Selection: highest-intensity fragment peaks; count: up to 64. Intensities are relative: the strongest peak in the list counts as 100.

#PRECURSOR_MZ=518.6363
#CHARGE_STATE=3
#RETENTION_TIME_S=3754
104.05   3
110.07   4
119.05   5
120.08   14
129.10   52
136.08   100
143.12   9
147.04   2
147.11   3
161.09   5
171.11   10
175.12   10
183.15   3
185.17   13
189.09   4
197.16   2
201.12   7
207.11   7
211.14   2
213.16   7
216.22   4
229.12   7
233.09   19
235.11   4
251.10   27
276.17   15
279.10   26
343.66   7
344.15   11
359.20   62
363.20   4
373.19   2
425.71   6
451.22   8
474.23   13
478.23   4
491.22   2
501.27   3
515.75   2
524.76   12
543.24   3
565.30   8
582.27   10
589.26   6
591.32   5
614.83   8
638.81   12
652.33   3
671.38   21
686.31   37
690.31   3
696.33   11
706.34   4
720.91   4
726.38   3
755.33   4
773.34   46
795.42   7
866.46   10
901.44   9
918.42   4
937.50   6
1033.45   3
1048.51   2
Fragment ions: 175.12 = y1, 501.27 = y10(2+), 565.30 = y11(2+), 614.83 = y12(2+), 671.38 = y13(2+), 720.91 = y14(2+), 213.16 = b2, 185.17 = a2, 104.05 = immonium M
Matches:
  IVLVQSVRPGGAAMR (prob. 90%)
Molecular formula: C67H120N22O18S; Bond coverage: 6 of 14; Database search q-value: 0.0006; Organism: Mus musculus; Order taken from the database: S6-M14
Probably mixed in: YDLDFKSPDDPSR, charge 3, m/z 518.90; its peaks: 279.10 = b2, 359.20 = y3, 474.23 = y4, 589.26 = y5, 686.31 = y6, 773.34 = y7, 901.44 = y8, 1048.51 = y9

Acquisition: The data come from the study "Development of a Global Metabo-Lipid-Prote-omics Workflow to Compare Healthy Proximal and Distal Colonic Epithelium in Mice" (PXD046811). The specimen is from Mus musculus. The sample: genotype: wild type; health: healthy. Proteolytic enzyme: trypsin. Instrument: Q Exactive HF-X; fragmentation: HCD.